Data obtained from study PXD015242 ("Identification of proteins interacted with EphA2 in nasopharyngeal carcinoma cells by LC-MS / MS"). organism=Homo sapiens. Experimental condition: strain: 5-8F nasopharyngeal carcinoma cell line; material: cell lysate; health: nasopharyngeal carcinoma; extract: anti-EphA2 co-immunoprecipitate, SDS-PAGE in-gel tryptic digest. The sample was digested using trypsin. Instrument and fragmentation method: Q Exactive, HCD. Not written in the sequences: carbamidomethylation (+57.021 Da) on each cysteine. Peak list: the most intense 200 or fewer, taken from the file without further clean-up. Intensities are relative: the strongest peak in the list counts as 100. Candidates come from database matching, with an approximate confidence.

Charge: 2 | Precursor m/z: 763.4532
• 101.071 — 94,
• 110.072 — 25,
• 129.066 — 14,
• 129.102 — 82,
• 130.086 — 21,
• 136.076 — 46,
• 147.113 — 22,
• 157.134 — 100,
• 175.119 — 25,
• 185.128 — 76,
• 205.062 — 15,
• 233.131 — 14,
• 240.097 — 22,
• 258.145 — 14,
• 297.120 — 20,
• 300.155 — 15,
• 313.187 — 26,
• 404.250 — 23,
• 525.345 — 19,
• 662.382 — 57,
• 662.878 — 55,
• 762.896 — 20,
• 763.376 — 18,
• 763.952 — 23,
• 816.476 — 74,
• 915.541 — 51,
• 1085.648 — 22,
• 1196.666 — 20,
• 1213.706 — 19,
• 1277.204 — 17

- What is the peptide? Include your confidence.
  ALQQGLVGLELKEK
Confidence: 0.99

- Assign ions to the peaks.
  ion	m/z
immonium Q	101.071
y1-H2O	129.102
y1-NH3	130.086
y1	147.113
a2	157.134
b2	185.128
y2-H2O	258.145
GLE internal	300.155
b3	313.187
y3	404.250
y12-H2O²⁺	662.382
y12-H2O²⁺ 13C	662.878
y7	816.476
y8	915.541
y10	1085.648
y11-NH3	1196.666
y11	1213.706

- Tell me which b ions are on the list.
  b2 and b3.

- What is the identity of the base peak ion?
  mz=157.134; ion=a2; description=the first 2 residues (AL), charge 1+, minus CO